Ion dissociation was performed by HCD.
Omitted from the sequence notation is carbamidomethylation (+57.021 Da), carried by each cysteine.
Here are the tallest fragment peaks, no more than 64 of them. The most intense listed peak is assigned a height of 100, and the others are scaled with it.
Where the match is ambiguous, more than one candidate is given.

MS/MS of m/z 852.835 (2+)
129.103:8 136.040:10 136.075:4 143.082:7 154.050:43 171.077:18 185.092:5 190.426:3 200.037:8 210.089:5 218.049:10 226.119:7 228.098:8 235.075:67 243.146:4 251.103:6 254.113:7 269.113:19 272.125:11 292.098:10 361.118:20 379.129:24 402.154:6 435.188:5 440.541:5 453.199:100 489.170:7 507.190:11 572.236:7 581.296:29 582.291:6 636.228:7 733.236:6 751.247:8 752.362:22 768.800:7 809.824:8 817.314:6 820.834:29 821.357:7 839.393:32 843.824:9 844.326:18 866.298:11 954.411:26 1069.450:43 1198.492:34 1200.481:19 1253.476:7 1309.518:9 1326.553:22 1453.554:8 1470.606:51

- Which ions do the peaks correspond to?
  269.113 y2 +SY
453.199 y4 +PS
581.296 y5 +K
752.362 y7 +GN
839.393 y8 +S
954.411 y9 +D
1069.450 y10 +D
1198.492 y11 +E
1326.553 y12 +Q
1470.606 y14 +GS
235.075 b2 +SM(ox)
292.098 b3 +G
379.129 b4 +S
507.190 b5 +Q
636.228 b6 +E
251.103 y2-18
435.188 y4-18
1309.518 y12-17
171.077 b2-64
228.098 b3-64
361.118 b4-18
572.236 b6-64
844.326 prec-17^2
185.092 int. PS
243.146 int. NK
254.113 int. PSS-18
272.125 int. PSS
136.075 imm. Y

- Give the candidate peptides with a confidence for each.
  SM(ox)GSQEDDSGNKPSSY
Confidence: 0.99